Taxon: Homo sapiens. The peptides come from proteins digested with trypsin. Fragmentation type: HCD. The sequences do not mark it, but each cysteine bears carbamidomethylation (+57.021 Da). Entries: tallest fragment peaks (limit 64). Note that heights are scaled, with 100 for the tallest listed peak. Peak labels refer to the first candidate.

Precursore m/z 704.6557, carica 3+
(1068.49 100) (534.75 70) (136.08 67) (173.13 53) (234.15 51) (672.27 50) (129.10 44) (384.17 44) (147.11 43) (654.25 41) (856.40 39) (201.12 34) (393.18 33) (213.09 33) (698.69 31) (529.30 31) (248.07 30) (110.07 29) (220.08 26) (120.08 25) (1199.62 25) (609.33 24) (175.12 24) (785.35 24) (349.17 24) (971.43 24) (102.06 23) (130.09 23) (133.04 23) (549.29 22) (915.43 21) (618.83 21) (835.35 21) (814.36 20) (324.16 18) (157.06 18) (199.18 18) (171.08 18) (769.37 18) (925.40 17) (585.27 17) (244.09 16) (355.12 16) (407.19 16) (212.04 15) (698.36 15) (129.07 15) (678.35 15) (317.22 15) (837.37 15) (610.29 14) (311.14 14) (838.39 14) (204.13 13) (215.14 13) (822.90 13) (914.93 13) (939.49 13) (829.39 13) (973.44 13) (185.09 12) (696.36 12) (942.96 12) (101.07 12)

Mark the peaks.
147.11,y1
234.15,y2
349.17,y3
549.29,y5
769.37,y7
971.43,y9
1068.49,y10
534.75,y10++
585.27,y11++
248.07,b2
672.27,b6
785.35,b7
129.10,y1-H2O
130.09,y1-NH3
654.25,b6-H2O
925.40,b9-H2O
133.04,a1
220.08,a2
173.13,internal-SI-CO
185.09,internal-SP
201.12,internal-SI
213.09,internal-PD
215.14,internal-TL
324.16,internal-PPE
609.33,internal-PPETLA
102.06,immonium E
136.08,immonium Y

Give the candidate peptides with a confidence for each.
CSPPETLASTPDSGYSIDSK (prob. 0.99)